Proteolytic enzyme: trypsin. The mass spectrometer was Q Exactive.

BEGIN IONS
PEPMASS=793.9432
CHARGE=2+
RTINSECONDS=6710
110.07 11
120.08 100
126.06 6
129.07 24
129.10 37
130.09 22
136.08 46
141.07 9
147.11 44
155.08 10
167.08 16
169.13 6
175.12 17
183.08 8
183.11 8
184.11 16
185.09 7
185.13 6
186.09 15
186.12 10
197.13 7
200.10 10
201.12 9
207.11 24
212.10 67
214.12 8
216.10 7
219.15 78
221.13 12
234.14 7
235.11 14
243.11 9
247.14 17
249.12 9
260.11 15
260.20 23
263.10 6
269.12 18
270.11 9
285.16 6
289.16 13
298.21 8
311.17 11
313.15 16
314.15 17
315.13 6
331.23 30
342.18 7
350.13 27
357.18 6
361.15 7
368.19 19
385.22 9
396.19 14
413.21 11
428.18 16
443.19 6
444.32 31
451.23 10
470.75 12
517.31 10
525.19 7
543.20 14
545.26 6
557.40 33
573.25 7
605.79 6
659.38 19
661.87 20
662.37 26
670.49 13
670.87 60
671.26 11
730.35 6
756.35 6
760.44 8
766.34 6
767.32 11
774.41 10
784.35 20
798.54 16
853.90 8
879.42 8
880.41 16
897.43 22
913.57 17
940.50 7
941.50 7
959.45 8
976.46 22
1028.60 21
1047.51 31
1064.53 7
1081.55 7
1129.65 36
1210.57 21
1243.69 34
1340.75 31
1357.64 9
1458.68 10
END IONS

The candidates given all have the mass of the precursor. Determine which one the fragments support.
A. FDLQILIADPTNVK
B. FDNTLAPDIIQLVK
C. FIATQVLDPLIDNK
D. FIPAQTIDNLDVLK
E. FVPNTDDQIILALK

E = FVPNTDDQIILALK. Totals of matched b and y ions: 2 for A, 2 for B, 1 for C, 2 for D and 14 for E.

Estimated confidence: very strong
Explained peaks: 120.08 imm. F, 219.15 a2, 670.87 y12²⁺, 147.11 y1, 129.10 y1-H2O, 1129.65 y10, 1243.69 y11, 557.40 y5, 1340.75 y12, 444.32 y4, 331.23 y3, 662.37 y12-NH3²⁺, 260.20 y2, 130.09 y1-NH3, 1028.60 y9, 661.87 y12-H2O²⁺, 913.57 y8, 247.14 b2, 428.18 internal PNTD, 798.54 y7, 313.15 internal PNT, 543.20 internal PNTDD, 670.49 y6, 311.17 internal VPN, 671.26 internal PNTDDQ, 298.21 internal ILA, 357.18 internal DQI